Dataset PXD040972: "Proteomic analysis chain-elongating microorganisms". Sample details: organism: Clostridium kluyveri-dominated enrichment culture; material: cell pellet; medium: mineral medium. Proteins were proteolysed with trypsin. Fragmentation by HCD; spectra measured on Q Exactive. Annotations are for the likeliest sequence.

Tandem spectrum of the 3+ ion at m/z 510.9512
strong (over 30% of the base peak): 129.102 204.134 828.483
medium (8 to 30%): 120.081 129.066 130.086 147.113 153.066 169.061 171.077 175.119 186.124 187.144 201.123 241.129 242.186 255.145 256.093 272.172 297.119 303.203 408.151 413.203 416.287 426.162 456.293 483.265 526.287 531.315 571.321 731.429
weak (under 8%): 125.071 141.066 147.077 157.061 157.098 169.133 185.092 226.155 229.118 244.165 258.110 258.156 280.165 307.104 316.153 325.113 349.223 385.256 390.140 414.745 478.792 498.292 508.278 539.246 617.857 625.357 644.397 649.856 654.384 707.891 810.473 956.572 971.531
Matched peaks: 147.113: y1+, 204.134: y2+, 303.203: y3+, 416.287: y4+, 531.315: y5+, 644.397: y6+, 731.429: y7+, 828.483: y8+, 414.745: y8++, 956.572: y9+, 478.792: y9++, 129.102: y1-H2O+, 130.086: y1-NH3+, 186.124: y2-H2O+, 810.473: y8-H2O+, 169.061: b2-H2O+, 256.093: b3-H2O+, 316.153: internal SLD, 413.203: internal PSLD, 526.287: internal PSLDL, 625.357: internal PSLDLV
Ranking:
1. EGSSTLKPSLDLVGK - confident, 99%
PTMs: none; Theoretical neutral mass: 1529.8301 Da; Precursor error: +1.1 ppm; Share of listed intensity explained: 51%; Backbone bonds with an ion: 9 of 14; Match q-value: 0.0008; Measured neutral mass: 1529.832 Da; Order not shown by the fragments: E1-L6